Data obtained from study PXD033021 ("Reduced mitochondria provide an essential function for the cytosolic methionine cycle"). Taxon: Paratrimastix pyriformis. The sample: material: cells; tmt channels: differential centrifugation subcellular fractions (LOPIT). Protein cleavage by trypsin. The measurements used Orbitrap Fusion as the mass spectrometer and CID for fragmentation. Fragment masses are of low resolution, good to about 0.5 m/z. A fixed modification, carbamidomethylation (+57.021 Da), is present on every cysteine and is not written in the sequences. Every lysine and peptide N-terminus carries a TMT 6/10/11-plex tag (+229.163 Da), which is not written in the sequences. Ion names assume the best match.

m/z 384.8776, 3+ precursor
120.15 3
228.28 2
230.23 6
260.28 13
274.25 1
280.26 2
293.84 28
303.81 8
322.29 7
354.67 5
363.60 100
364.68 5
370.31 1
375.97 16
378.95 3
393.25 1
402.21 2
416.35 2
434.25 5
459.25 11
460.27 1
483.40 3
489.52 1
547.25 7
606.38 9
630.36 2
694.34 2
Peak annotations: 120.15 (imm. F), 230.23 (y3^2+), 303.81 (y4^2+), 322.29 (y2), 378.95 (parent-H2O^3+), 434.25 (b2), 459.25 (y3), 460.27 (y3 M+1), 547.25 (b3), 606.38 (y4), 694.34 (b4)
ID: M[Oxidation]GIFHFR (99%)
Modified residues: oxidation on M1
Elemental formula: C51[13C]4H82N13[15N]O11S
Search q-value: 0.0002
Protein's organism: Paratrimastix pyriformis
Order not fixed by the main ion series: M1-G2, F6-R7